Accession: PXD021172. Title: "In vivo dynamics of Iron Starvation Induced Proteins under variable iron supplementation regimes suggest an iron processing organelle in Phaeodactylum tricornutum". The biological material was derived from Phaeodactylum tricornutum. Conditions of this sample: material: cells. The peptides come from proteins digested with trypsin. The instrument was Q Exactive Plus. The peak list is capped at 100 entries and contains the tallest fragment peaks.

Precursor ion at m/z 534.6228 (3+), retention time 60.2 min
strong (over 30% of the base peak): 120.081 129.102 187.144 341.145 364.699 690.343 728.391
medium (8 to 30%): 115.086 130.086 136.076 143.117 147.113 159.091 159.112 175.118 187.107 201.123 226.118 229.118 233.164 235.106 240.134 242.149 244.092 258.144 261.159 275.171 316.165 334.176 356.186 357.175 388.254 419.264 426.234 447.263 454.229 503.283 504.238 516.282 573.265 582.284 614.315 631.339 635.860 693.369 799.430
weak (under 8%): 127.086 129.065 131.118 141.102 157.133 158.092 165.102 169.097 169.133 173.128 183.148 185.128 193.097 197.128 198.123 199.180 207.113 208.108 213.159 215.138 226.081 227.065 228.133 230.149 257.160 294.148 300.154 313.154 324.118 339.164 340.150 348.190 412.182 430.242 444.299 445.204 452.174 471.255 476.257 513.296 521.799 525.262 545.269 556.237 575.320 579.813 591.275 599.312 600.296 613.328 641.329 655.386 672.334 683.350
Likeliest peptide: VSFLQDLAPQDIQK 0.99
Modifications: none
Theoretical neutral mass: 1600.8461 Da
Error: +0.3 ppm
Share of listed intensity explained: 56%
Species: Phaeodactylum tricornutum
Residues the ladder does not order: V1-S2
Peaks accounted for: 147.113 (y1), 275.171 (y2), 388.254 (y3), 503.283 (y4), 631.339 (y5), 728.391 (y6), 364.699 (y6(2+)), 799.430 (y7), 187.107 (b2), 334.176 (b3), 447.263 (b4), 575.320 (b5), 690.343 (b6), 129.102 (y1-H2O), 130.086 (y1-NH3), 257.160 (y2-H2O), 258.144 (y2-NH3), 613.328 (y5-H2O), 614.315 (y5-NH3), 356.186 (y6-NH3(2+)), 169.097 (b2-H2O), 316.165 (b3-H2O), 672.334 (b6-H2O), 159.112 (a2), 419.264 (a4), 300.154 (int. DLA), 341.145 (int. PQD), 348.190 (int. SFL), 357.175 (int. LQD), 412.182 (int. APQD), 454.229 (int. PQDI), 582.284 (int. PQDIQ), 120.081 (imm. F)